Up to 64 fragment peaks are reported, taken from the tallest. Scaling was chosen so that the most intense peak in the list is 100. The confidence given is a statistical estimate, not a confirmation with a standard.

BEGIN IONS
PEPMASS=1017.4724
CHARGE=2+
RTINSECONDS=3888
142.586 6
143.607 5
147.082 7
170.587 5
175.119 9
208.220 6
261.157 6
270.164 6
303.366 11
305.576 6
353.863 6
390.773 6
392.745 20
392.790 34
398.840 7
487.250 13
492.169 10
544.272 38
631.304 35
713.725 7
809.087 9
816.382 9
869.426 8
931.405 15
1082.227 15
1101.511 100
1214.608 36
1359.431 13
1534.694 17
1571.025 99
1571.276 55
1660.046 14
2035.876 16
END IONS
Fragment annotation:
ion	m/z
y2	261.157
y4	487.250
y5	544.272
y6	631.304
y8	816.382
y9	931.405
y11	1101.511
y12	1214.608
int(NDFD)	492.169
Hits:
1) TNNDFDLLGLDNASGPENK, 90%
Modifications: none
Calculated mass: 2032.9338 Da
Error: -1.7 ppm
Intensity explained: 40%
Backbone bonds with an ion: 8 of 18
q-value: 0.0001
Precursor neutral mass: 2032.930 Da
Order taken from the database: T1-L7, G9-L10, N12-A13, P16-E17, N18-K19

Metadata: Sample from Schistosoma mansoni. Conditions of this sample: material: esophageal fragment of adult worm; time: adult, 45 days after mouse infection. enzyme=trypsin. Acquisition instrument: Q Exactive HF.